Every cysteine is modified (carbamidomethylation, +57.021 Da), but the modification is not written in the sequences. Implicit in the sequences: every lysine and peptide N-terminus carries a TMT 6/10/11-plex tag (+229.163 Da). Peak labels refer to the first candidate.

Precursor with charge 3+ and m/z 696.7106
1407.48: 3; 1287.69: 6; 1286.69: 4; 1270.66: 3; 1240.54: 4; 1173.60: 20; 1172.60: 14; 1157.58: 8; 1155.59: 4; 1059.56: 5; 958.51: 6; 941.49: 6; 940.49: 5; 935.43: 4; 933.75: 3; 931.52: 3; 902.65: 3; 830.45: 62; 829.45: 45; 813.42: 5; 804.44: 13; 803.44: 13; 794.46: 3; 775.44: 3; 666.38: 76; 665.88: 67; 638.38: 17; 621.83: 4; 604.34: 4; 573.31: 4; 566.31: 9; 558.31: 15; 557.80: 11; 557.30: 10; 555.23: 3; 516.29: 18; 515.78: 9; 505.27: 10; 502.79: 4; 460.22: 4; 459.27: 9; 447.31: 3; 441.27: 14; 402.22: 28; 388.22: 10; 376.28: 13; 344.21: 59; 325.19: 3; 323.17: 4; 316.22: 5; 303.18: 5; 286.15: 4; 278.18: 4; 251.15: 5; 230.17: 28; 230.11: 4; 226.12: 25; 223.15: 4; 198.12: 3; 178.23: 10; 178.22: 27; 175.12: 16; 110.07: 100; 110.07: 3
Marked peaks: 110.07 immonium H, 175.12 y1, 198.12 internal-PQ-28, 223.15 internal-HL-28, 226.12 internal-PQ, 230.11 internal-TQ, 230.17 tag ion, 251.15 internal-HL, 286.15 y2-17, 303.18 y2, 316.22 a1, 323.17 internal-PPQ, 325.19 internal-PQV, 344.21 b1, 402.22 b5^2, 441.27 b2, 505.27 y4, 515.78 b7^2, 557.30 b8-18^2, 557.80 b8-18^2 isotope, 558.31 b8-18^2 2nd isotope, 566.31 b8^2, 604.34 y5, 638.38 a4, 666.38 b4, 775.44 a5, 803.44 b5, 804.44 b5 isotope, 829.45 y7, 940.49 y8-17, 941.49 y8-17 isotope, 1172.60 y10, 1173.60 y10 isotope
Possible identities:
- NPPQHLNTQPQVTTQR	confident, 99%
Formula: C86[13C]4H147N28[15N]O28; Precursor mass error: +1.2 ppm; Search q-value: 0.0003; Residues the ladder does not order: P3-Q4, P10-Q11

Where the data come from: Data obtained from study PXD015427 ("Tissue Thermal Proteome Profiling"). Sample species: Rattus norvegicus. Digestion was done with trypsin. Peptides were fragmented with HCD and the spectra were recorded on Q Exactive.